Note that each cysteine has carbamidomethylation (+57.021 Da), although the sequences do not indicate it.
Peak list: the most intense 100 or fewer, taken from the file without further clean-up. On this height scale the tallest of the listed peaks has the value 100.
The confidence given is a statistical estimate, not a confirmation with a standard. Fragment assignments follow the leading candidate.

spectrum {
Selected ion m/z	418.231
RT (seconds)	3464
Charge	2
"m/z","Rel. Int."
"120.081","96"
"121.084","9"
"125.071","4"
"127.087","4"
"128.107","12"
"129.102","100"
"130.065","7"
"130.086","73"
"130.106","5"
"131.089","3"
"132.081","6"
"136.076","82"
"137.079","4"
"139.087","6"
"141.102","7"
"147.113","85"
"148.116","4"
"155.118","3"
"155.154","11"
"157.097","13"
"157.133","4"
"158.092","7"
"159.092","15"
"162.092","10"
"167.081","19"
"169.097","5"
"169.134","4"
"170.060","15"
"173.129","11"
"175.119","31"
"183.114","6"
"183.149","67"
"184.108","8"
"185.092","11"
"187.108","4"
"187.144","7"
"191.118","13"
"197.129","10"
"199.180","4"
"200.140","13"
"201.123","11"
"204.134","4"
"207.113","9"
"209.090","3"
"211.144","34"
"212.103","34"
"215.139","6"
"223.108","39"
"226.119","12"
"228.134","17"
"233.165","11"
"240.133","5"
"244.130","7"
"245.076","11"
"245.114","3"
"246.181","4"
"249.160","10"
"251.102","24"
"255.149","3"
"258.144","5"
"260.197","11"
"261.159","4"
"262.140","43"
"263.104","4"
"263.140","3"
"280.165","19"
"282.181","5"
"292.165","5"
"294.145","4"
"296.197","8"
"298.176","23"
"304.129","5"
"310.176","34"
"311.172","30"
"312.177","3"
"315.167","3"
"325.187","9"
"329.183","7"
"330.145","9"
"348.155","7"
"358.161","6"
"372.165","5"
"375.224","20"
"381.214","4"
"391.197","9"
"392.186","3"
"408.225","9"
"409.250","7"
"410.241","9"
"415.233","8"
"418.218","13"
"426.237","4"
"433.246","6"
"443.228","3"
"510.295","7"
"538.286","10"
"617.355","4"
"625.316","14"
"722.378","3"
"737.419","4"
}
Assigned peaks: 147.113 (y1+ +K) | 262.140 (y2+ +D) | 375.224 (y3+ +I) | 185.092 (b2+ +PS) | 348.155 (b3+ +Y) | 129.102 (y1-H2O+) | 130.086 (y1-NH3+) | 244.130 (y2-H2O+) | 245.114 (y2-NH3+) | 167.081 (b2-H2O+) | 330.145 (b3-H2O+) | 443.228 (b4-H2O+) | 157.097 (a2+) | 136.076 (imm(Y)) | 130.106 (y1-H2O+ isotope) | 131.089 (y1-NH3+ isotope) | 137.079 (imm(Y) isotope) | 148.116 (y1+ isotope) | 263.140 (y2+ isotope)
Best candidate: PSYLIDK, tentative
Precursor neutral mass: 834.447 Da

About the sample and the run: The digestion used trypsin. The peptides were measured on Q Exactive.